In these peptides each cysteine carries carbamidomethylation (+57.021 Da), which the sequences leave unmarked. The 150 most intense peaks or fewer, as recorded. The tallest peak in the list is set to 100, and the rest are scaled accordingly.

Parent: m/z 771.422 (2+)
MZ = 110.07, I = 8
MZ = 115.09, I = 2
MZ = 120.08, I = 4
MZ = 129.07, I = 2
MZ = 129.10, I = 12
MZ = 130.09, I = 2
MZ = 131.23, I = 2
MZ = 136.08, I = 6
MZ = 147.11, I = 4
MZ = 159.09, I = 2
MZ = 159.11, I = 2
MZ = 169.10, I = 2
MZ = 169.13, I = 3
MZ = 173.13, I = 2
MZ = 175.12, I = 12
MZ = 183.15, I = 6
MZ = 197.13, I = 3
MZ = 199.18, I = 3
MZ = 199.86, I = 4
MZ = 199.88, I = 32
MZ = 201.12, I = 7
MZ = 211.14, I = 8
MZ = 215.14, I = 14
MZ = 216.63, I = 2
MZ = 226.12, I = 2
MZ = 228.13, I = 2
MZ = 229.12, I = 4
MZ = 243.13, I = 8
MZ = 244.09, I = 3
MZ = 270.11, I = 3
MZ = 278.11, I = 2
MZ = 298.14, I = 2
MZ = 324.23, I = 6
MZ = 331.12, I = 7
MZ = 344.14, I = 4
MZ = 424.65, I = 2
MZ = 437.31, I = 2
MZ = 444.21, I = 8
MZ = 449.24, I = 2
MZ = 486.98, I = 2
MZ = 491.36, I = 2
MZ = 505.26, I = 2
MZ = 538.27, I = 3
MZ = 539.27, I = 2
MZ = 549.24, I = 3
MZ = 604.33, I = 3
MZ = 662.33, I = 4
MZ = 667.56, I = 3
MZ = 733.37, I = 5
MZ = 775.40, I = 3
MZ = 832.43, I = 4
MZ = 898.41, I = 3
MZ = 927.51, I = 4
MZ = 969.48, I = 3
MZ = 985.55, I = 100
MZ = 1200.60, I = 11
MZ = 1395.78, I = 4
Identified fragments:
y1 +R: 175.12
y4 +VCD: 549.24
y5 +I: 662.33
y8 +PLI: 985.55
b2 +LS: 201.12
b4 +DQ: 444.21
b3-18: 298.14
a2: 173.13
internal LPL: 324.23
internal SDQ: 331.12
internal LPLI: 437.31
Plausible peptides:
1. LSDQLPLIIVCDR [0.99]
PTMs: only the fixed ones
Molecular formula: C67H116N18O21S
Monoisotopic mass: 1540.8283 Da
Backbone bonds with an ion: 6 of 12
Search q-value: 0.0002
Protein: Clathrin heavy chain (550716, A0A7M7RB98)
Location: 768-780
Species: Apis mellifera
Observed mass: 1540.829 Da

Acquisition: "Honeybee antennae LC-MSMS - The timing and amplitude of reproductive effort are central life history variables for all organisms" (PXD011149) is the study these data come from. Sample: Apis mellifera. Protease: trypsin. The instrument was Q Exactive.